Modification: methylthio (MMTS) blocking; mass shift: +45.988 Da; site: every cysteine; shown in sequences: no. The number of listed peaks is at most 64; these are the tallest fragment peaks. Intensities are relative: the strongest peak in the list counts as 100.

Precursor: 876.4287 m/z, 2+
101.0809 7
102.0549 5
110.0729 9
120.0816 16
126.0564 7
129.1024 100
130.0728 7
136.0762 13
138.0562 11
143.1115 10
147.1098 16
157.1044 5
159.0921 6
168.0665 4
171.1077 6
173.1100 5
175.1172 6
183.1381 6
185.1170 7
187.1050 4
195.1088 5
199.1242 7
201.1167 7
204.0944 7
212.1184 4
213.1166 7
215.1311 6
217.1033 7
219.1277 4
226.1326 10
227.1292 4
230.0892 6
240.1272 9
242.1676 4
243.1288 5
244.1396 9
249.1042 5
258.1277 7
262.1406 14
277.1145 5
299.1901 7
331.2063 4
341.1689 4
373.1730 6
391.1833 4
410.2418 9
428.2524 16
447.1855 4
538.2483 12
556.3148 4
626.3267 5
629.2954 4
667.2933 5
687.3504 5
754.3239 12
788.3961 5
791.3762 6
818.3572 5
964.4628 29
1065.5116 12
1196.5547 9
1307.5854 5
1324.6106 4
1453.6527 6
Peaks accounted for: 262.1406 [y2 +DK]; 391.1833 [y3 +E]; 538.2483 [y4 +F]; 667.2933 [y5 +E]; 754.3239 [y6 +S]; 964.4628 [y8 +PL]; 1065.5116 [y9 +T]; 1196.5547 [y10 +M]; 1324.6106 [y11 +Q]; 1453.6527 [y12 +E]; 791.3762 [y13²⁺ +K]; 428.2524 [b4]; 556.3148 [b5 +Q]; 687.3504 [b6 +M]; 788.3961 [b7 +T]; 129.1024 [y1-H2O]; 373.1730 [y3-H2O]; 1307.5854 [y11-NH3]; 410.2418 [b4-H2O]; 102.0549 [immonium E]; 120.0816 [immonium F]
Ranked matches: {"GLKEQMTPLSEFEDK": "99%"}
Modifications: none
Molecular formula: C76H122N18O27S
Explained intensity: 51%
Cleavages seen: 11 of 14
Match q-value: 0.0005
From protein: Tr-type G domain-containing protein (KY290_033912, A0ABQ7U3L4)
Protein positions: 828-842
Species: Solanum tuberosum
Order not shown by the fragments: G1-L2, P8-L9, D14-K15

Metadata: Organism(s): Solanum tuberosum. Recorded for this sample: material: tuber tissue. Cleavage enzyme: trypsin. The experiment used Q Exactive as its mass spectrometer.